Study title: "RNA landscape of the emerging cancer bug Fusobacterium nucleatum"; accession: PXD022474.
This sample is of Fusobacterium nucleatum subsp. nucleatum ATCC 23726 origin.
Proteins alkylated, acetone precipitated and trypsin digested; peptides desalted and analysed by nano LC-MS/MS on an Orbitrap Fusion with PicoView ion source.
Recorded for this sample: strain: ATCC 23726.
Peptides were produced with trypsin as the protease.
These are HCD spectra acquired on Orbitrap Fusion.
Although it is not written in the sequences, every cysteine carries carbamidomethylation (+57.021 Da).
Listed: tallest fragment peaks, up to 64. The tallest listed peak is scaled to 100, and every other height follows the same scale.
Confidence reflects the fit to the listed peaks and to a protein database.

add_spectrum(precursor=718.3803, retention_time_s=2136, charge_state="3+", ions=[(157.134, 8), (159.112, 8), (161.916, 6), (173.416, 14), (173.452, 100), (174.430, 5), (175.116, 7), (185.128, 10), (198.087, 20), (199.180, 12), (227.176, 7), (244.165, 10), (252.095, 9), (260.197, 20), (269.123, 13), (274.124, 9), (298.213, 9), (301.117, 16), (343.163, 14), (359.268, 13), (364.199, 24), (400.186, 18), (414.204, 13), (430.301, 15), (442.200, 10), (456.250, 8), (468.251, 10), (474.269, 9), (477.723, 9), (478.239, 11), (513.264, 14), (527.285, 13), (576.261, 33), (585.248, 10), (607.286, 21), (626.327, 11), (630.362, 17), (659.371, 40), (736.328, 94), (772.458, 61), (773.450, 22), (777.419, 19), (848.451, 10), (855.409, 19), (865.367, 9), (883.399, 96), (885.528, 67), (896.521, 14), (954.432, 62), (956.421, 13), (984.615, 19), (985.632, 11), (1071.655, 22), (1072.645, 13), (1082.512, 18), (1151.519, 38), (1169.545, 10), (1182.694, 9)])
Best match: [+27.9949]-VVHGGEEFAQSVLINDAVLK (prob. 80%)
Precursor neutral mass: 2152.119 Da
Peak identities: 199.180 internal-LI-CO; 227.176 internal-LI; 260.197 y2; 301.117 internal-NDA; 343.163 internal-IND; 359.268 y3; 364.199 b3; 400.186 internal-NDAV; 430.301 y4; 442.200 b8++; 456.250 internal-LIND; 477.723 b9++; 478.239 b5; 576.261 b11-H2O++; 607.286 b6; 659.371 y6; 736.328 b7; 772.458 y7; 865.367 b8-H2O; 883.399 b8; 885.528 y8; 954.432 b9; 984.615 y9; 1071.655 y10; 1151.519 b11-H2O; 1169.545 b11; 1182.694 y11-NH3